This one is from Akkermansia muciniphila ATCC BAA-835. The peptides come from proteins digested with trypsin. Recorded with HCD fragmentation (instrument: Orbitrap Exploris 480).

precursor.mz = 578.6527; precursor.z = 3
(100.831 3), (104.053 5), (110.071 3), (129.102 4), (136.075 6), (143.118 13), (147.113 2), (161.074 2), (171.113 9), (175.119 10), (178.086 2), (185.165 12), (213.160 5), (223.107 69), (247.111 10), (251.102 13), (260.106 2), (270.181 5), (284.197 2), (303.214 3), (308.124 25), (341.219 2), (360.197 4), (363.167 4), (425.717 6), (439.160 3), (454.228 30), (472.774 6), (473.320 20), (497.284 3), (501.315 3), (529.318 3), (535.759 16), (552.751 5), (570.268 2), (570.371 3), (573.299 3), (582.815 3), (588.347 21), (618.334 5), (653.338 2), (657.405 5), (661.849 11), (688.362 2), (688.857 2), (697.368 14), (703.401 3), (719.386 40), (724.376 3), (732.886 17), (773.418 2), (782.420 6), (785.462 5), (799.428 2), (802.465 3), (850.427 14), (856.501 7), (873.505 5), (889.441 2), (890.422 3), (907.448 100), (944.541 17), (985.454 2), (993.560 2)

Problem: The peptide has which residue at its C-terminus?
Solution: It is arginine (R).

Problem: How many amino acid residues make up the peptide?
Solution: Residues: 19.

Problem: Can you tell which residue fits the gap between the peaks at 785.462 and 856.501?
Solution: The gap comes to 71.039. The residue that fits is alanine (A), residue mass 71.037.

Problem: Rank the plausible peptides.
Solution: GIVAASAGNHAQGVALAAR
ID confidence: secure, 99%

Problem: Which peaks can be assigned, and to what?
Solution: imm H (110.071) | a2 (143.118) | b2 (171.113) | y1 (175.119) | b3 (270.181) | internal IVA (284.197) | b4 (341.219) | y10^2 (497.284) | y5 (501.315) | y12^2 (582.815) | y13^2 (618.334) | y14-17^2 (653.338) | y7 (657.405) | y14^2 (661.849) | y15-18^2 (688.362) | y15-17^2 (688.857) | y15^2 (697.368) | y16^2 (732.886) | y17-18^2 (773.418) | y17^2 (782.420) | y8 (785.462) | y9 (856.501) | y10 (993.560)

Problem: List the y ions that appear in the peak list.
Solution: y1, y5, y7, y8, y9, y10, y12, y13, y14, y15, y16 and y17.

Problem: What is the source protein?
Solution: threonine ammonia-lyase (Amuc_0585, B2UPE5), residues 92 to 110.

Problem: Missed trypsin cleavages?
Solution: The peptide contains none.